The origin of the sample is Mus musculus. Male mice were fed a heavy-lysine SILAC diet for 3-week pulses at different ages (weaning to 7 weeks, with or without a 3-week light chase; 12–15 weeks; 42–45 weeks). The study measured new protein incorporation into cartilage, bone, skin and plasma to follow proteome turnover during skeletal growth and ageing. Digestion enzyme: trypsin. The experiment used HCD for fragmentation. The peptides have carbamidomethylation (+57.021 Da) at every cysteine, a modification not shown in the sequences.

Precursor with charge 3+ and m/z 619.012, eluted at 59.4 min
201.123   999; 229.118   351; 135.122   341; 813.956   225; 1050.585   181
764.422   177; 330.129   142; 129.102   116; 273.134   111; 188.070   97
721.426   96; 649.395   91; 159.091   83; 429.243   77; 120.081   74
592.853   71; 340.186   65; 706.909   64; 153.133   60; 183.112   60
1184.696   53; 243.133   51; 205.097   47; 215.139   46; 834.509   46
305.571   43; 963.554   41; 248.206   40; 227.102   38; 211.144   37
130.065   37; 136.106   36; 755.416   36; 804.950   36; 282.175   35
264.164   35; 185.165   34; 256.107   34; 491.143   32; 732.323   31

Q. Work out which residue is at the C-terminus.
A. K, lysine.

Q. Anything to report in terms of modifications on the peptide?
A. Yes. On the peptide: a heavy SILAC label on K7, a heavy SILAC label on K13 and a heavy SILAC label on K16.

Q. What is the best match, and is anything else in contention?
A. DLVDDLK[Label:13C(6)]SELTGK[Label:13C(6)]FEK[Label:13C(6)]
Chance of being right: 99%
Close rivals: none in contention

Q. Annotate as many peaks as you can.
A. a2 = 201.12; b2 = 229.12; y1-H2O = 135.12; y14 2+ = 813.96; y9 = 1050.59; y13 2+ = 764.42; int(VDD) = 330.13; y6 = 721.43; y11 2+ = 649.40; y3 = 429.24; immonium F = 120.08; y10 2+ = 592.85; y12 2+ = 706.91; y1 = 153.13; y10 = 1184.70; int(EL) = 243.13; int(LT) = 215.14; y7 = 834.51; y8 = 963.55; int(LK[Label:13C(6)]) = 248.21; y1-NH3 = 136.11; y13-H2O 2+ = 755.42; y14-H2O 2+ = 804.95; y2 = 282.18; y2-H2O = 264.16

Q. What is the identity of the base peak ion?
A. You are looking at a2 at m/z 201.123, which corresponds to the first 2 residues (DL), charge 1+, minus CO.

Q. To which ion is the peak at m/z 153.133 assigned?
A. The ion at m/z 153.133 is y1, corresponding to the last residue (K), charge 1+.

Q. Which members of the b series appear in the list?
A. b2.

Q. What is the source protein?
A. Annexin A5 (Anxa5, P48036), residues 62 to 77.